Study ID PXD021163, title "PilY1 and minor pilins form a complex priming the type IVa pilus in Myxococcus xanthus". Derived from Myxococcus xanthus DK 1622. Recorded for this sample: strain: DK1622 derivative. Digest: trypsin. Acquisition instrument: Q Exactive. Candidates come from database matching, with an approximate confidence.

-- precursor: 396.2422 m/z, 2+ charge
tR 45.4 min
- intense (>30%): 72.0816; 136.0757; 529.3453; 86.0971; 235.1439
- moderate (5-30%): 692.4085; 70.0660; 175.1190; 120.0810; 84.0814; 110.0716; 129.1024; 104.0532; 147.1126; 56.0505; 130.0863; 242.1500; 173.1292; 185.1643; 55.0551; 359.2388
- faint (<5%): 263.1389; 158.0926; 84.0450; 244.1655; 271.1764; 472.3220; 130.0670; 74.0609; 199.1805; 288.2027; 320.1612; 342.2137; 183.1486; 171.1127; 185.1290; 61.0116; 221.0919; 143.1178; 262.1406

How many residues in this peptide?
The peptide is 7 residues long.

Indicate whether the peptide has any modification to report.
No.

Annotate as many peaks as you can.
y1 +R at 175.1190, y2 +L at 288.2027, y3 +A at 359.2388, y4 +L at 472.3220, y5 +G at 529.3453, y6 +Y at 692.4085, b2 +VY at 263.1389, b3 +G at 320.1612, y1-17 at 158.0926, y2-17 at 271.1764, y3-17 at 342.2137, a2 at 235.1439, int GL-28 at 143.1178, int GL at 171.1127, int LA at 185.1290, int YG at 221.0919, int GLA at 242.1500, imm V at 72.0816, imm L/I at 86.0971, imm Y at 136.0757

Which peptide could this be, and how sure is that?
1. VYGLALR | 99%

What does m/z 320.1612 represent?
m/z 320.1612 is labelled b3, which refers to the first 3 residues (VYG), charge 1+.